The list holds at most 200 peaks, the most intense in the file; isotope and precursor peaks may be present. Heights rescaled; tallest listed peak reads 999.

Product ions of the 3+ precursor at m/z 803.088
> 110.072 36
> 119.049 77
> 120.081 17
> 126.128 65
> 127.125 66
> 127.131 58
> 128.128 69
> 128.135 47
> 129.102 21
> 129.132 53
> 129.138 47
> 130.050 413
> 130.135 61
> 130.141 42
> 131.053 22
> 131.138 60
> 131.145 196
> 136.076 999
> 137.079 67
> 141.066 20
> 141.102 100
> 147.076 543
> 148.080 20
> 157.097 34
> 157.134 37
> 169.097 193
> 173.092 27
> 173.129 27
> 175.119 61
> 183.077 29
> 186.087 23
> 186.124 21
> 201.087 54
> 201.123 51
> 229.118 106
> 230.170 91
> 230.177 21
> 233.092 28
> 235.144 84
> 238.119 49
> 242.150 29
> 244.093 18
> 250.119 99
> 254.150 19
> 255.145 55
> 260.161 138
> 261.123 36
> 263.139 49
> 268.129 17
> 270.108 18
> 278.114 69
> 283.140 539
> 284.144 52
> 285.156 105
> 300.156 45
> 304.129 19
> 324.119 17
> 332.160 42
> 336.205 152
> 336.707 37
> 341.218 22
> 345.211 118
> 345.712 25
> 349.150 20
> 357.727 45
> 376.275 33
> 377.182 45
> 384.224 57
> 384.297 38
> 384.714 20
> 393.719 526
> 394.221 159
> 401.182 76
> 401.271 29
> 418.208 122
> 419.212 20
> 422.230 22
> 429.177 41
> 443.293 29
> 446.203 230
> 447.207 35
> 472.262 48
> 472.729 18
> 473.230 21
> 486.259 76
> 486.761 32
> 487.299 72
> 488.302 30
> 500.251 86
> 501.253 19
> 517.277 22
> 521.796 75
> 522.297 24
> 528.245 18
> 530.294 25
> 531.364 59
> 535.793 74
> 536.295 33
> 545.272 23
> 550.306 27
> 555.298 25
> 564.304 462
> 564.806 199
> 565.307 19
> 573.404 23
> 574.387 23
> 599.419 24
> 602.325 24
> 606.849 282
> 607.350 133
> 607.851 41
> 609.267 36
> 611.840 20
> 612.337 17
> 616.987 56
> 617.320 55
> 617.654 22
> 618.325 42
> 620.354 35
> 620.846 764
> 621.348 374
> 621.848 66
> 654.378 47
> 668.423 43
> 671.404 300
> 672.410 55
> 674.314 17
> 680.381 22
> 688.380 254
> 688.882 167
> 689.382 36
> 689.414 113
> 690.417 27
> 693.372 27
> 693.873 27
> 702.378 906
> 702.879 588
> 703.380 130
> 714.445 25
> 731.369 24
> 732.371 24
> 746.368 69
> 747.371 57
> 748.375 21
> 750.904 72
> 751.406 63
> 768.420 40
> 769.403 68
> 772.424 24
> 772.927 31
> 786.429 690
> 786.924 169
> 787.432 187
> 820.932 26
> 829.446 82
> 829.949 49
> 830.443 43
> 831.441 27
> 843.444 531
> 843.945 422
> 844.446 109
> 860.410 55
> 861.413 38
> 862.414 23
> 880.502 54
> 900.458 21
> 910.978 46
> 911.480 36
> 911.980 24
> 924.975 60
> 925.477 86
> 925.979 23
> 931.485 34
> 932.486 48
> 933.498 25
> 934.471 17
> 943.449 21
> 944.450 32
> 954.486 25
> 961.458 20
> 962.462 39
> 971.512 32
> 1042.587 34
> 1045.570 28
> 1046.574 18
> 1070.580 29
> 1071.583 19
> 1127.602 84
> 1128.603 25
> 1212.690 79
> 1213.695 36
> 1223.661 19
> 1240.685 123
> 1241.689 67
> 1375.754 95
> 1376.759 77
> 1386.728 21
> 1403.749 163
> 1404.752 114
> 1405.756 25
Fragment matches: 147.076 = y1 +Q, 260.161 = y2 +I, 443.293 = b2 +(+229.16)-GR, 671.404 = b4 +LD, 336.205 = b4^2+, 786.429 = b5 +N(+0.98), 393.719 = b5^2+, 422.230 = b6^2+ +G, 971.512 = b7 +Q, 486.259 = b7^2+, 1070.580 = b8 +V, 535.793 = b8^2+, 1127.602 = b9 +G, 564.304 = b9^2+, 1240.685 = b10 +L, 620.846 = b10^2+, 1403.749 = b11 +Y, 702.378 = b11^2+, 750.904 = b12^2+ +P, 924.975 = b15^2+ +ANY, 242.150 = y2-18, 654.378 = b4-17, 768.420 = b5-18, 769.403 = b5-17, 384.714 = b5-18^2+, 954.486 = b7-17, 555.298 = b9-18^2+, 1223.661 = b10-17, 611.840 = b10-18^2+, 1386.728 = b11-17, 693.372 = b11-18^2+, 1042.587 = a8, 1212.690 = a10, 1375.754 = a11, 129.102 = int(VG-28), 141.102 = int(PA-28), 157.097 = int(VG), 169.097 = int(PA), 173.092 = int(EA-28), 183.077 = int(EA-18), 186.087 = int(GQ), 201.087 = int(EA), 201.123 = int(LD-28), 229.118 = int(LD), 235.144 = int(YV-28), 250.119 = int(NY-28), 261.123 = int(YP), 263.139 = int(YV), 278.114 = int(NY), 283.140 = int(PAN), 285.156 = int(GQV), 300.156 = int(VEA), 332.160 = int(YPA), 349.150 = int(ANY), 377.182 = int(NYV), 446.203 = int(YPAN), 545.272 = int(PANYV), 674.314 = int(PANYVE), 136.076 = imm(Y), 230.170 = intact tag, 126.128 = tag reporter, 127.125 = tag reporter, 127.131 = tag reporter, 128.128 = tag reporter, 128.135 = tag reporter, 129.132 = tag reporter, 129.138 = tag reporter, 130.135 = tag reporter, 130.141 = tag reporter, 131.138 = tag reporter, 131.145 = tag reporter, 137.079 = imm(Y) 13C, 148.080 = y1 13C, 284.144 = int(PAN) 13C, 336.707 = b4^2+ 13C, 394.221 = b5^2+ 13C, 447.207 = int(YPAN) 13C, 486.761 = b7^2+ 13C, 536.295 = b8^2+ 13C, 564.806 = b9^2+ 13C, 565.307 = b9^2+ 13C2, 612.337 = b10-18^2+ 13C, 621.348 = b10^2+ 13C, 621.848 = b10^2+ 13C2, 672.410 = b4 13C, 693.873 = b11-18^2+ 13C, 702.879 = b11^2+ 13C, 703.380 = b11^2+ 13C2, 751.406 = b12^2+ 13C, 787.432 = b5 13C, 925.477 = b15^2+ 13C, 925.979 = b15^2+ 13C2, 1071.583 = b8 13C, 1128.603 = b9 13C, 1213.695 = a10 13C, 1241.689 = b10 13C, 1376.759 = a11 13C, 1404.752 = b11 13C, 1405.756 = b11 13C2
Possible peptides:
- (+229.16)-GRLDN(+0.98)GQVGLYPANYVEAIQ (prob. 98%)
Calculated mass: 2406.2382 Da
Explained intensity: 67%
Bonds covered: 13 of 19
Protein match: Protein kinase C and casein kinase substrate in neurons protein 2 (PACSIN2, Q9UNF0)
Species: Homo sapiens
Measured neutral mass: 2406.242 Da
Order taken from the database: G1-R2, L3-D4, A13-Y15, V16-A18

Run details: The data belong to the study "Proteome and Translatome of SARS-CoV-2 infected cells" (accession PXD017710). Taxon: Homo sapiens. Recorded for this sample: run type: fraction series; material: cells; fraction: 3. Digestion protease: trypsin. Fragmentation by HCD; spectra measured on Q Exactive HF.